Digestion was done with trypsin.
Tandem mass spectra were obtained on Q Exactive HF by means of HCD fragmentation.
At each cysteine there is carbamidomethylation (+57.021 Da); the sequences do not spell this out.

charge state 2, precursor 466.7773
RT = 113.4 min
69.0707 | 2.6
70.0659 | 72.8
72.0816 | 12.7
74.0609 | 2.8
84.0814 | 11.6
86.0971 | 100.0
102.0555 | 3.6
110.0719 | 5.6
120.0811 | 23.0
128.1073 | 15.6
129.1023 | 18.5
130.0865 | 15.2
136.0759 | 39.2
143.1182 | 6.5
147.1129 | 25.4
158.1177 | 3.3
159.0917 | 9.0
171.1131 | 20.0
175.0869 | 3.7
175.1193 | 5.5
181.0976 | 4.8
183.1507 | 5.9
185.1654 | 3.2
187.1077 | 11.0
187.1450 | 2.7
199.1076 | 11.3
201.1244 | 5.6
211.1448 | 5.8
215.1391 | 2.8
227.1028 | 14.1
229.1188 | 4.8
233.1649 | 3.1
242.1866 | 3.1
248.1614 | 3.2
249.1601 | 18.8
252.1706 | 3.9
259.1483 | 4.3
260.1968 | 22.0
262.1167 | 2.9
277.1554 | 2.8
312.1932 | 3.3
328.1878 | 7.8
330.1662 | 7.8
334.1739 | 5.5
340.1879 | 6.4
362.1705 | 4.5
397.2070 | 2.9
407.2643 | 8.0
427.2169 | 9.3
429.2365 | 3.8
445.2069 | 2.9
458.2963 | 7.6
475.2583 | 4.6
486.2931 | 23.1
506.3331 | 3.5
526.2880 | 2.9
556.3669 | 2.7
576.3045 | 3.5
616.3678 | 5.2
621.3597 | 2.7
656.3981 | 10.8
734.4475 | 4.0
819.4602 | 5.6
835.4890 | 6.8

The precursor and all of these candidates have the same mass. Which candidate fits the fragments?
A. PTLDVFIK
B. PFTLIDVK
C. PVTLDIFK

(A)

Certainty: almost certain
Fragment assignments: imm. L/I 86.10, imm. P 70.07, y1 147.11, imm. F 120.08, y2 260.20, a2 171.11, y1-H2O 129.10, y1-NH3 130.09, imm. V 72.08, imm. K-NH3 84.08, b2 199.11, b4 427.22, y3 407.26, internal-LDV 328.19, internal-TLD 330.17, y7 835.49, internal-LD-CO 201.12, internal-LD 229.12, b2-H2O 181.10, internal-LDVF 475.26, internal-DVF 362.17, y6 734.45, internal-TLDV 429.24, y4 506.33, b3 312.19, y2-H2O 242.19, b5 526.29, imm. T 74.06, internal-TL 215.14, internal-TL-CO 187.15, y5 621.36